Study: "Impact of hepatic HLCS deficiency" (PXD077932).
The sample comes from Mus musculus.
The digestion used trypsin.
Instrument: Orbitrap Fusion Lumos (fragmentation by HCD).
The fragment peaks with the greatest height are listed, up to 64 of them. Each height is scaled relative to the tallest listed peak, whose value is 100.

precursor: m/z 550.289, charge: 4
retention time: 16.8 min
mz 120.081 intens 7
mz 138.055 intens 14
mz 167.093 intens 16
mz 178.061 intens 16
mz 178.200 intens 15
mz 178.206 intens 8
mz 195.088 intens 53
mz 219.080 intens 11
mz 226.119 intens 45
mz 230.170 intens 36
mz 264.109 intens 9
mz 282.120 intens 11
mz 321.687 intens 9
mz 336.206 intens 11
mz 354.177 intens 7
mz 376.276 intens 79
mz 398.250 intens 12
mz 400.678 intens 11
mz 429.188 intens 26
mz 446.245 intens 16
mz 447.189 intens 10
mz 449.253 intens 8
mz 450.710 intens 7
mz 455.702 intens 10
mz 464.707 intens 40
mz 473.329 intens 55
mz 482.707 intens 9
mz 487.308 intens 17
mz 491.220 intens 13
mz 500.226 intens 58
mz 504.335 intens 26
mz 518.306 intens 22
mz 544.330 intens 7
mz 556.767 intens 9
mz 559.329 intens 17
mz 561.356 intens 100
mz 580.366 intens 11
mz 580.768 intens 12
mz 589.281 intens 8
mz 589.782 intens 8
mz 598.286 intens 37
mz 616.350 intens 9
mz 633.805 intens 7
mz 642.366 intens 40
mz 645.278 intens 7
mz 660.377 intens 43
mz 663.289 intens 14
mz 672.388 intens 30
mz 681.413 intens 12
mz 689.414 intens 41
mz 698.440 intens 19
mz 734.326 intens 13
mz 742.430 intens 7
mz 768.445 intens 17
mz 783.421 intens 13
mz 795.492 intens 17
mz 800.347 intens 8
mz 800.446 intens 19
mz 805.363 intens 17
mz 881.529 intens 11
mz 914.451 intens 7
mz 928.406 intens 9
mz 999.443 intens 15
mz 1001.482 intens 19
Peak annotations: 376.28 y1+ +K(+229.16) | 504.34 y2+ +Q | 561.36 y3+ +G | 689.41 y4+ +Q | 195.09 b2+ +GH | 282.12 b3+ +S | 429.19 b4+ +F | 663.29 b6+ +SF | 800.35 b7+ +H | 400.68 b7++ | 928.41 b9+ +GA | 464.71 b9++ | 999.44 b10+ +A | 500.23 b10++ | 556.77 b11++ +L | 487.31 y2-NH3+ | 544.33 y3-NH3+ | 672.39 y4-NH3+ | 800.45 y5-NH3+ | 449.25 y6-NH3++ | 264.11 b3-H2O+ | 645.28 b6-H2O+ | 455.70 b9-H2O++ | 491.22 b10-H2O++ | 598.29 b12-H2O++ | 633.81 b13-H2O++ | 167.09 a2+ | 226.12 internal PQ | 354.18 internal PQQ | 120.08 F immonium | 230.17 whole tag
First choice: GHSFSFHGAALTAPQQGQK(+229.16)
Match probability: 0.99
Formula: C95[13C]4H149N28[15N]O28; Theoretical neutral mass: 2197.1231 Da; Explained intensity: 60%; Backbone bonds with an ion: 12 of 18; Taxon: Mus musculus; Neutral mass: 2197.127 Da; Order not fixed by the main ion series: G1-H2, S5-F6, G8-A9, T12-Q15